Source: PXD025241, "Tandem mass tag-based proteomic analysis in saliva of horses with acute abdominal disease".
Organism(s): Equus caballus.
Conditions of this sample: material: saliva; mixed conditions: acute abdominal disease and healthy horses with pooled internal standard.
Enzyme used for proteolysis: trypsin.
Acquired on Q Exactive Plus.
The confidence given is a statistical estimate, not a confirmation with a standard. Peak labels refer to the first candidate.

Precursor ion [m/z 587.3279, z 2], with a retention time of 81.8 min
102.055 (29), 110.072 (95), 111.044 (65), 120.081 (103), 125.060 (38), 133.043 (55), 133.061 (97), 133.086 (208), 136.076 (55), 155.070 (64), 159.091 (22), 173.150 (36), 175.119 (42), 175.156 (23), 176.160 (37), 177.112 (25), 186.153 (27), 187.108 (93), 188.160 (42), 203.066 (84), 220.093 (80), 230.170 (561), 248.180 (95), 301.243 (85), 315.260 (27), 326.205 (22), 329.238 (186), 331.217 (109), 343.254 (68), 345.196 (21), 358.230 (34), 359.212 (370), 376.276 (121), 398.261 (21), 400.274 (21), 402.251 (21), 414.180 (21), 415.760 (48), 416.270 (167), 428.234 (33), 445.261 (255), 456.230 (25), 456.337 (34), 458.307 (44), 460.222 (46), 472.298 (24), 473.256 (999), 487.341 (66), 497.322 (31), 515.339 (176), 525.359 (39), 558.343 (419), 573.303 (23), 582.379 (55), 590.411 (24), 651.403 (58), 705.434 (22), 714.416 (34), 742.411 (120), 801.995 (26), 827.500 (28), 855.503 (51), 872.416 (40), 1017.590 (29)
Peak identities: y1 (133.061); y2 (220.093); b1 (329.238); b3 (525.359); b4 (582.379); b5 (742.411); y2-NH3 (203.066); a1 (301.243); a5 (714.416); C(cam) immonium (133.043); whole tag (230.170)
Matches:
1) [+229.1629]-VPVGC[+57.0215]LVSN - high
Modified residues: a TMT 6/10/11-plex tag on the N-terminus and carbamidomethylation on C5; Molecular formula: C48[13C]4H89N12[15N]O15S; Theoretical neutral mass: 1172.6426 Da; Precursor mass error: -1.2 ppm; Explained intensity: 23%; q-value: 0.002; Protein: Immunoglobulin heavy constant mu (IGHM, H9GZQ9); Location: 152-160; Observed mass: 1172.641 Da